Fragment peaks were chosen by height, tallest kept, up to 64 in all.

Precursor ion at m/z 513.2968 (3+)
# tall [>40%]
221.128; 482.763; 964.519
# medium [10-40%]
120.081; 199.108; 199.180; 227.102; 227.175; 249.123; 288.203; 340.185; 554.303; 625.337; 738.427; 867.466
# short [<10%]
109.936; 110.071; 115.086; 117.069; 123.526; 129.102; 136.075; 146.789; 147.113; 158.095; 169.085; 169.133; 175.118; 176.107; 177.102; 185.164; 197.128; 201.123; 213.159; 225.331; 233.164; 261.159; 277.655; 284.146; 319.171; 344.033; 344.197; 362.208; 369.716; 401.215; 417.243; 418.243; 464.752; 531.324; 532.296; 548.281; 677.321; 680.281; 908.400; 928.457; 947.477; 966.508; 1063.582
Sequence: TFLIVPELAHELR
Estimated confidence: 99%
Bond coverage: 11 of 12 | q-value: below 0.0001 | Protein match: E3.1.3.5 (MEDL_37563, A0A8S3T186) | Residues: 340-352 | Taxon: Mytilus edulis | Observed mass: 1536.869 Da | Residues the ladder does not order: T1-F2
Fragment annotation: Imm-H (110.071), Imm-F (120.081), internal-VP-CO (169.133), y1 (175.118), internal-IV-CO (185.164), internal-VP (197.128), internal-PE-CO (199.108), internal-LI-CO (199.180), internal-IV (213.159), a2 (221.128), internal-PE (227.102), internal-LI (227.175), internal-FL-CO (233.164), b2 (249.123), internal-FL (261.159), y4++ (277.655), y2 (288.203), internal-PEL (340.185), b3-H2O (344.197), b3 (362.208), y6++ (369.716), y3 (417.243), y8++ (482.763), y9++ (532.296), internal-PELAH (548.281), y4 (554.303), y5 (625.337), internal-PELAHE (677.321), y6 (738.427), y7 (867.466), y8 (964.519), y9 (1063.582)

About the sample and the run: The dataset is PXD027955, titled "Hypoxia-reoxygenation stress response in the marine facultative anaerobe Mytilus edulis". Sample: Mytilus edulis. Experimental condition: material: digestive gland mitochondria; extract: phosphoprotein enrichment; treatment: hypoxia-reoxygenation (10 min anoxia, 15 min reoxygenation). Proteins were cut into peptides with trypsin. Acquisition was done on Q Exactive.